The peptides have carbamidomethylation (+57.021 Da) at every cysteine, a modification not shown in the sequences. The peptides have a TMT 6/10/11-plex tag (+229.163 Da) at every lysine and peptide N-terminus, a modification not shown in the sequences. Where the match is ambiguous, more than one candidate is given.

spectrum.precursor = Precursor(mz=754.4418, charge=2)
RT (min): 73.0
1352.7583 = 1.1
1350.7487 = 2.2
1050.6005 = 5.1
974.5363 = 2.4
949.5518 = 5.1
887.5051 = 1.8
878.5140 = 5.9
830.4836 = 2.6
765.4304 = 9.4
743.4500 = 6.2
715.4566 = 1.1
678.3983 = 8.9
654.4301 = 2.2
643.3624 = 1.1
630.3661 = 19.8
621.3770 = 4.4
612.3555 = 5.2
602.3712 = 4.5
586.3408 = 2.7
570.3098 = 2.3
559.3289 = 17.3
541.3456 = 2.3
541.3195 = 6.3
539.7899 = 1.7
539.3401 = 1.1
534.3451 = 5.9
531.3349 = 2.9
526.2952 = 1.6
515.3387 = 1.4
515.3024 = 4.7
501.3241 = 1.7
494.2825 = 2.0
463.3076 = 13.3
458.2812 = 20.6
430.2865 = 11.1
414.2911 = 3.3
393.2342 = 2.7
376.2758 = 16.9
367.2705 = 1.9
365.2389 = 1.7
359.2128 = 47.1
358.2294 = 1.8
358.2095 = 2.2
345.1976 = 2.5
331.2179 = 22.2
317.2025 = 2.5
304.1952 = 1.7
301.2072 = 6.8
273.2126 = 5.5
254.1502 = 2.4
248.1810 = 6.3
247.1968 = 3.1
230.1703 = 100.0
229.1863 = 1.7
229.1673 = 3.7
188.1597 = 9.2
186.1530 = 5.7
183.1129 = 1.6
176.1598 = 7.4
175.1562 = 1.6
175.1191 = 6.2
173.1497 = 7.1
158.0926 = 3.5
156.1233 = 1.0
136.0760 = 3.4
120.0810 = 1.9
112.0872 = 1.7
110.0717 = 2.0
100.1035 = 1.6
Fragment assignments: 376.2758: y1 +K, 463.3076: y2 +S, 534.3451: y3 +A, 621.3770: y4 +S, 678.3983: y5 +G, 765.4304: y6 +S, 878.5140: y7 +L, 949.5518: y8 +A, 1050.6005: y9 +T, 359.2128: b1 +E, 458.2812: b2 +V, 559.3289: b3 +T, 630.3661: b4 +A, 743.4500: b5 +L, 830.4836: b6 +S, 887.5051: b7 +G, 974.5363: b8 +S, 541.3195: b3-H2O, 612.3555: b4-H2O, 331.2179: a1, 430.2865: a2, 531.3349: a3, 602.3712: a4, 715.4566: a5, 230.1703: cleaved tag
Peptide call: EVTALSGSASK
Conf.: 0.99
Precursor error: +2.1 ppm
Bonds covered: 10 of 10
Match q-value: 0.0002
From protein: Alcohol dehydrogenase-like N-terminal domain-containing protein (EMIHUDRAFT_223221, R1DX73)
Location: 198-208
Neutral mass: 1506.869 Da
Order not shown by the fragments: none

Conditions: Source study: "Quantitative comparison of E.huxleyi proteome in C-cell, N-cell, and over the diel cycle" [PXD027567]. Derived from Emiliania huxleyi. Digestion was done with trypsin. Precursors were fragmented using HCD; instrument: Q Exactive HF.